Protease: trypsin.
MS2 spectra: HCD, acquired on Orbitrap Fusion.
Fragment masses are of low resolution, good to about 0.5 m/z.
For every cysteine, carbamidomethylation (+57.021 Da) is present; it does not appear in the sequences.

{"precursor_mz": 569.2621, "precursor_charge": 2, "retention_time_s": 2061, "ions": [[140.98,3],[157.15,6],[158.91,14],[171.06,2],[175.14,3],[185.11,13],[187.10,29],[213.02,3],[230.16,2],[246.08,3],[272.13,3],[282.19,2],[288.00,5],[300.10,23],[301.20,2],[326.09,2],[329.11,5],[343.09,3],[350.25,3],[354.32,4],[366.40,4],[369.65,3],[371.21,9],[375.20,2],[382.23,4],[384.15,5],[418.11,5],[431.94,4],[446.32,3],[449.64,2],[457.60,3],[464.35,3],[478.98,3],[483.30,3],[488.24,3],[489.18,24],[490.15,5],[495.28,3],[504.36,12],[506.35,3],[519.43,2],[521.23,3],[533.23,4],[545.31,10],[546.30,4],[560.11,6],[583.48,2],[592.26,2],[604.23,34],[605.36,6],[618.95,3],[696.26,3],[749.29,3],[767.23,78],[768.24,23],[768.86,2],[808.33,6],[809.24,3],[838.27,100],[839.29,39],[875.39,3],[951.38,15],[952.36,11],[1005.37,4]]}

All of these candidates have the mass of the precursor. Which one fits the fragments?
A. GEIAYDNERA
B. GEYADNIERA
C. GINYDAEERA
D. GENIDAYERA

Candidate A: GEIAYDNERA. Ion types: b and y; matched: 11 for A, 7 for B, 5 for C and 5 for D.

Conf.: 0.99
Explained peaks:
838.27: y7
767.23: y6
839.29: y7 M+1
604.23: y5
187.10: b2
489.18: y4
768.24: y6 M+1
300.10: b3
951.38: y8
158.91: a2
952.36: y8 M+1
371.21: b4
605.36: y5 M+1
490.15: y4 M+1
384.15: y6²⁺
272.13: a3
246.08: y2
875.39: b8-NH3
749.29: y6-H2O
343.09: a4
282.19: b3-H2O
375.20: y3